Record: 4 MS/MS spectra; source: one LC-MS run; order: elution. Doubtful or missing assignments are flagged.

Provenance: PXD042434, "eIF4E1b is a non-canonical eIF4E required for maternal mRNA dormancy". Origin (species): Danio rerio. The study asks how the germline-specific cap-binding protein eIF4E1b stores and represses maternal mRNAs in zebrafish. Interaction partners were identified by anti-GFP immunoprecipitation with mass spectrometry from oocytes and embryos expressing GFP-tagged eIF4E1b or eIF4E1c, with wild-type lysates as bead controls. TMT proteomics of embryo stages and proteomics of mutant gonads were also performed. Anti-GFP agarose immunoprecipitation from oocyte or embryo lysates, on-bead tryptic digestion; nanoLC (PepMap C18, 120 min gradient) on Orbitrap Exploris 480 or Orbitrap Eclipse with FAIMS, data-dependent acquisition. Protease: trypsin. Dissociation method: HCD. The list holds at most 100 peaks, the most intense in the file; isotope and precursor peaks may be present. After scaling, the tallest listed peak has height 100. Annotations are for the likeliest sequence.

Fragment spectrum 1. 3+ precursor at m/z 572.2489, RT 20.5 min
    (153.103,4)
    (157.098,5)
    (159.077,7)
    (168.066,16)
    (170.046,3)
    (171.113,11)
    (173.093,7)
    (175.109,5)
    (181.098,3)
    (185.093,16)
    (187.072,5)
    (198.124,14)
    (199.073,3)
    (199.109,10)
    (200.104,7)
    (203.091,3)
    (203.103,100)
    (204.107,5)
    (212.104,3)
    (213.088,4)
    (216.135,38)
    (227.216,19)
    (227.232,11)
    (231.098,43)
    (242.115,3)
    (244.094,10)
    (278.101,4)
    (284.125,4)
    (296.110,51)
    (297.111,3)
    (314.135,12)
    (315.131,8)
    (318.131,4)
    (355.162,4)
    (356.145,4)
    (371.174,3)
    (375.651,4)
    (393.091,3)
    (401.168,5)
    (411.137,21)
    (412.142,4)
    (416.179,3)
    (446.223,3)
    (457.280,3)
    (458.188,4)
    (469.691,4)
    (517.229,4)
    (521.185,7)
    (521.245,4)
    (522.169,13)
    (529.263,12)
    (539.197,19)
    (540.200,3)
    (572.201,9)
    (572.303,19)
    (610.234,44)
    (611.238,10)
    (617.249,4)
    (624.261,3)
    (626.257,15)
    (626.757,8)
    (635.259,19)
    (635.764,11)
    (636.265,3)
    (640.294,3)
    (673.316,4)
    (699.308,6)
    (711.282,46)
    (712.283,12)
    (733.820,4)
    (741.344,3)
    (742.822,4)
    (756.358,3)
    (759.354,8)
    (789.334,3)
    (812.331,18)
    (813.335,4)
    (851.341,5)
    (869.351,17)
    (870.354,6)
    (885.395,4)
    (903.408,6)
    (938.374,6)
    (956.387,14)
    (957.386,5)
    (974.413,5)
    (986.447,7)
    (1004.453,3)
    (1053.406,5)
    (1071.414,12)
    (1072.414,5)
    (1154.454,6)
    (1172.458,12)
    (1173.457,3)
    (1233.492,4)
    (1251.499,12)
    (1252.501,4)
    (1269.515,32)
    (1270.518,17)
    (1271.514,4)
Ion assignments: internal GT at 159.077, internal PT-CO at 171.113, internal TA at 173.093, internal PT-H2O at 181.098, internal SK-H2O at 198.124, internal PT at 199.109, internal AQ at 200.104, a2 at 203.103, a2 isotope at 204.107, b2-H2O at 213.088, internal SK at 216.135, b2 at 231.098, internal QD at 244.094, y2-H2O at 278.101, y2 at 296.110, y2 isotope at 297.111, internal PTN[+0.9840] at 314.135, internal AQD at 315.131, b3 at 318.131, y6++ at 356.145, b7-H2O++ at 371.174, internal QDC[+45.9877] at 393.091, internal PTN[+0.9840]S at 401.168, y3 at 411.137, y3 isotope at 412.142, internal TAQD at 416.179, b4 at 446.223, internal PTN[+0.9840]SG at 458.188, y9-H2O++ at 469.691, y4-H2O at 521.185, y4-NH3 at 522.169, y4 at 539.197, y4 isotope at 540.200, y5 at 610.234, y5 isotope at 611.238, y12-H2O++ at 626.257, y12-H2O++ isotope at 626.757, y12++ at 635.259, y12++ isotope at 635.764, y12++ 2nd isotope at 636.265, y13++ at 699.308, y6 at 711.282, y6 isotope at 712.283, y14-H2O++ at 733.820, b7-H2O at 741.344, y14++ at 742.822, b7 at 759.354, y7 at 812.331, y7 isotope at 813.335, y8-H2O at 851.341, y8 at 869.351, y8 isotope at 870.354, b9-H2O at 885.395, b9 at 903.408, y9-H2O at 938.374, y9 at 956.387, y9 isotope at 957.386, b10-H2O at 986.447, b10 at 1004.453, y10-H2O at 1053.406, y10 at 1071.414, y10 isotope at 1072.414, y11-H2O at 1154.454, y11 at 1172.458, y11 isotope at 1173.457, y12-H2O at 1251.499, y12-H2O isotope at 1252.501, y12 at 1269.515, y12 isotope at 1270.518, y12 2nd isotope at 1271.514
Peptide matches:
* TESKPTN[+0.9840]SGTTAQDC[+45.9877]K: strong, 90%

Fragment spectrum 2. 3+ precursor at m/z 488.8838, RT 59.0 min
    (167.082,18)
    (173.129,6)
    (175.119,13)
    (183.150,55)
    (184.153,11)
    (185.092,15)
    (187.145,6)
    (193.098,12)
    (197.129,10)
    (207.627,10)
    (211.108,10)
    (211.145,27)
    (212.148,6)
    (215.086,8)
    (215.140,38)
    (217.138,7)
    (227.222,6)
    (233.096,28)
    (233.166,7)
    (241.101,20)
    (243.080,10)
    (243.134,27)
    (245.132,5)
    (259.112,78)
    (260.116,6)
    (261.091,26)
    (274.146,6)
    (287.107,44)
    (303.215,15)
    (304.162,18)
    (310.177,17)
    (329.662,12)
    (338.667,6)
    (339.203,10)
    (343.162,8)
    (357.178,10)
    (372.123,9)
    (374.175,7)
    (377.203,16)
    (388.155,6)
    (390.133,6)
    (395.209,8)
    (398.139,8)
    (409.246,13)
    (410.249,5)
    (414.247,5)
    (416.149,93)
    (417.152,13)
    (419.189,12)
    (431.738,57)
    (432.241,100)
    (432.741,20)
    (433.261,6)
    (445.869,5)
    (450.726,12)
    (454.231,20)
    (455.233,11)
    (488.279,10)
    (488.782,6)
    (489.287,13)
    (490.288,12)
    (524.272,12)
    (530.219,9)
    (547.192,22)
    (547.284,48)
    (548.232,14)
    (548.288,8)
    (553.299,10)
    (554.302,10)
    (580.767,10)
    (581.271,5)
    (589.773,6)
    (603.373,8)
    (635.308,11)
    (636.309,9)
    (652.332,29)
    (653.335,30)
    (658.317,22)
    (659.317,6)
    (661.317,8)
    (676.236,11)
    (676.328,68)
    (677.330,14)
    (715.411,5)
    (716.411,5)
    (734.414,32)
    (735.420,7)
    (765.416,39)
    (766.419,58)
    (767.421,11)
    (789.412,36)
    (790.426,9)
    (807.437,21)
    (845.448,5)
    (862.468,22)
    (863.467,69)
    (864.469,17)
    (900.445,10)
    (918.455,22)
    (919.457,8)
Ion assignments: y3-H2O++ at 207.627, a2 at 259.112, a2 isotope at 260.116, y4++ at 274.146, b2 at 287.107, y2 at 303.215, y5-H2O++ at 329.662, y5++ at 338.667, internal EME-H2O at 372.123, internal MEL at 374.175, a3 at 388.155, internal EME at 390.133, y6++ at 395.209, b3-H2O at 398.139, y3-H2O at 414.247, b3 at 416.149, b3 isotope at 417.152, y7-H2O++ at 450.726, internal EDER at 530.219, b4 at 547.192, y4 at 547.284, y4 isotope at 548.288, y9-H2O++ at 580.767, y9-H2O++ isotope at 581.271, y9++ at 589.773, y5-H2O at 658.317, y5-H2O isotope at 659.317, b5 at 676.236, y5 at 676.328, y5 isotope at 677.330, y6 at 789.412, y7-H2O at 900.445, y7 at 918.455, y7 isotope at 919.457
Peptide matches:
* [Delta:H(2)C(2)]-EMEMELEDERK: moderate, 80%
* other: very weak, 20%

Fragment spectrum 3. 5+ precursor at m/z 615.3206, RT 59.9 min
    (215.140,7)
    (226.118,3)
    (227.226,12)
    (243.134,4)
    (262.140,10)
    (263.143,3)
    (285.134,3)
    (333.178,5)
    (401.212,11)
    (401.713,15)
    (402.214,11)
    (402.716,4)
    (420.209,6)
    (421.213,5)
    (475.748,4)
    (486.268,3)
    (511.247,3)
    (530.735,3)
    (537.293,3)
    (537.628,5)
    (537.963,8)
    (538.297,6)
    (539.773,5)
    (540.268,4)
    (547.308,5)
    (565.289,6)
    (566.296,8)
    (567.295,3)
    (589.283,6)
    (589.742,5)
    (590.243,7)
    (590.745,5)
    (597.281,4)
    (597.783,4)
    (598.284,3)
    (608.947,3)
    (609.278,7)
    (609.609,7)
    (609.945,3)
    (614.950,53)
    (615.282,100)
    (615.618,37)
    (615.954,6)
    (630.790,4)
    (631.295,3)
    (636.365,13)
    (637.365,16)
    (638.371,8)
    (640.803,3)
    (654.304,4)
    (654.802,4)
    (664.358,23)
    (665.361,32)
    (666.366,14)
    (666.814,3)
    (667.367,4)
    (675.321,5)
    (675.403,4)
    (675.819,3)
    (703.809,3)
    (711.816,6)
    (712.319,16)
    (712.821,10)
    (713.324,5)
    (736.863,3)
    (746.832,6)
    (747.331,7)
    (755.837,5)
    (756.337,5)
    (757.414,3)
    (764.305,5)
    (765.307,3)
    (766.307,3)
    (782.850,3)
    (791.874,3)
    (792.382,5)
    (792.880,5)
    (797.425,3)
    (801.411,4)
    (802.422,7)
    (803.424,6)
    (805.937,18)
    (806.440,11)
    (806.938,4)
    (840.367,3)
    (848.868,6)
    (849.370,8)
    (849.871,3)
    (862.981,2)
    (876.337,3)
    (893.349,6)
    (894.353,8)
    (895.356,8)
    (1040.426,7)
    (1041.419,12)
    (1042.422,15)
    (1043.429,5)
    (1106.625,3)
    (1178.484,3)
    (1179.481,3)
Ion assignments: y13+++ at 486.268, y15+++ at 537.628, y15+++ isotope at 537.963, y15+++ 2nd isotope at 538.297, y5 at 547.308, b10++ at 589.283, b11-H2O++ at 630.790, b11-H2O++ isotope at 631.295, b12-NH3++ at 666.814, b12++ at 675.321, y6 at 675.403, b12++ isotope at 675.819, y14++ at 757.414, y15-NH3++ at 797.425, y15++ at 805.937, y15++ isotope at 806.440, y15++ 2nd isotope at 806.938, y10 at 1106.625
Peptide matches:
* SIEM[Oxidation]HHQGLQTALPGHNVGFNIKN[Deamidated]VSVK: strong, 85%
* other: very weak, 15%
Modified residues: oxidation on M4 and deamidation on N24 | Molecular formula: C134H214N40O41S | Order taken from the database: S1-Q10, T11-A12, H16-V18, G19-I22, N24-K28

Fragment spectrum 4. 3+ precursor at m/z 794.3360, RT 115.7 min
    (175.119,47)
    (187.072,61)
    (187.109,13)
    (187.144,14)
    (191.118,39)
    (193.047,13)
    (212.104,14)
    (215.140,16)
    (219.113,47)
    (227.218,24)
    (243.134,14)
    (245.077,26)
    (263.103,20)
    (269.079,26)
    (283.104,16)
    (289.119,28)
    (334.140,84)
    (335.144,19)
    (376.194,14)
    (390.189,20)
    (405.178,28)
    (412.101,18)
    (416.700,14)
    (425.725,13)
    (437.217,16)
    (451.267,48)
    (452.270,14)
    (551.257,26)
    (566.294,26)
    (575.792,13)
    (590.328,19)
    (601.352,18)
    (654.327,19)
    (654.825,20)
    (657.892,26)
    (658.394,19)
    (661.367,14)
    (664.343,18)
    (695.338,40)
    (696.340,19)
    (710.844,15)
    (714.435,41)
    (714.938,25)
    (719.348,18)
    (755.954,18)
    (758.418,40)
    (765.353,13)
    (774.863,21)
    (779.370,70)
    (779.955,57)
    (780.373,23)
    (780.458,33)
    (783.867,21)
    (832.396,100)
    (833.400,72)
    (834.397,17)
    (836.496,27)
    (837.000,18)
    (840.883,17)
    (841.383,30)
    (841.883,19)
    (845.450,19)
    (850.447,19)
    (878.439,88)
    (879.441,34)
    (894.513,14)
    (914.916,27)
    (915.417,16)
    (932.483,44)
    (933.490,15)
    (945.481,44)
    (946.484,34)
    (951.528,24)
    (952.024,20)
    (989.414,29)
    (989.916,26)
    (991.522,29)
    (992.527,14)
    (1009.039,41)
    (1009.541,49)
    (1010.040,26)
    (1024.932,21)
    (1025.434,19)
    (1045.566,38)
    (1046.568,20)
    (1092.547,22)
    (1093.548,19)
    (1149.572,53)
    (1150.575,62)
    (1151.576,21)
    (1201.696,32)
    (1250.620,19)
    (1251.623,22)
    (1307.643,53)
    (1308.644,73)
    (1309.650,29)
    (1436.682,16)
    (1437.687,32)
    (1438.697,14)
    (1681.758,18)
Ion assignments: y1 at 175.119, b2 at 187.072, b3 at 334.140, b3 isotope at 335.144, b4 at 405.178, internal C[+45.9877]FD at 412.101, y6++ at 416.700, y3 at 451.267, y3 isotope at 452.270, y4 at 566.294, y11++ at 654.327, y11++ isotope at 654.825, y5 at 695.338, y5 isotope at 696.340, y6 at 832.396, y6 isotope at 833.400, y6 2nd isotope at 834.397, y14++ at 840.883, y14++ isotope at 841.383, y14++ 2nd isotope at 841.883, y7 at 945.481, y7 isotope at 946.484, y8 at 1092.547, y8 isotope at 1093.548, y9 at 1149.572, y9 isotope at 1150.575, y9 2nd isotope at 1151.576, y10 at 1250.620, y10 isotope at 1251.623, y11 at 1307.643, y11 isotope at 1308.644, y11 2nd isotope at 1309.650, y12 at 1436.682
Peptide matches:
* N[+0.9840]AFAC[+45.9877]FDEEGTGFIHEDYLR: strong, 85%
* other: very weak, 15%